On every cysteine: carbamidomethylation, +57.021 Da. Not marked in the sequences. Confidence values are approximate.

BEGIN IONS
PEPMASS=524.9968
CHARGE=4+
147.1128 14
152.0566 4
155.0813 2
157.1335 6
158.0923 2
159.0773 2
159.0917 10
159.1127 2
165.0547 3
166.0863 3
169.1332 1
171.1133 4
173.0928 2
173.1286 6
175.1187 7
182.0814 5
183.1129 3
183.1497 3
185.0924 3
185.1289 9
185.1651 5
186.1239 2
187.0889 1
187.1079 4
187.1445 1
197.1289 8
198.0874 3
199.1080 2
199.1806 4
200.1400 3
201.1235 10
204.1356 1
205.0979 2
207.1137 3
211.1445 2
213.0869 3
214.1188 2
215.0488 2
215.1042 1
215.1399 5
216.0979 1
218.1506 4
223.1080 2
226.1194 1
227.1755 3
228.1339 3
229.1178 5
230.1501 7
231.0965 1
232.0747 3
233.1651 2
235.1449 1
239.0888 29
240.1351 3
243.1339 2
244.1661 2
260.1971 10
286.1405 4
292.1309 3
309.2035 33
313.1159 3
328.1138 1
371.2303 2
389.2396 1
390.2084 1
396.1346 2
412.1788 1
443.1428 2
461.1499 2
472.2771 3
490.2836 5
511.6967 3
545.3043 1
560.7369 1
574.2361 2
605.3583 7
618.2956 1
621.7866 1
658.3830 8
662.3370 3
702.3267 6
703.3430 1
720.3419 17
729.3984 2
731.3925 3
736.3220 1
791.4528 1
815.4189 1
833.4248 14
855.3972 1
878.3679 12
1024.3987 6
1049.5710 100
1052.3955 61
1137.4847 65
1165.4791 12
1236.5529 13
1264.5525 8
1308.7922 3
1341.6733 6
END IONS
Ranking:
1. VENQENVSNLVIDDTELK, carrying a calcium ion in place of two protons (+37.947 Da) at an undetermined site (0.90)
Organism: Mus musculus; Neutral mass: 2095.958 Da
Ion assignments: 1137.4847 is a10; 1052.3955 is b9; 720.3419 is y6; 147.1128 is y1; 833.4248 is y7; 1236.5529 is a11; 1165.4791 is b10; 260.1971 is y2; 201.1235 is a2; 1264.5525 is b11; 1024.3987 is a9; 702.3267 is y6-H2O; 229.1178 is b2; 490.2836 is y4; 472.2771 is y4-H2O; 371.2303 is y3-H2O; 461.1499 is internal-DDTE; 389.2396 is y3; 815.4189 is y7-H2O

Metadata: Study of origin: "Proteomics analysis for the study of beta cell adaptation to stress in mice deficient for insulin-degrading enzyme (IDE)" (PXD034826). Source organism: Mus musculus. Experimental condition: strain: NOD; material: pancreatic islets. Enzyme: trypsin. Run on timsTOF. Multiply charged fragments may be listed at their singly charged m/z, since the data were charge-deconvoluted.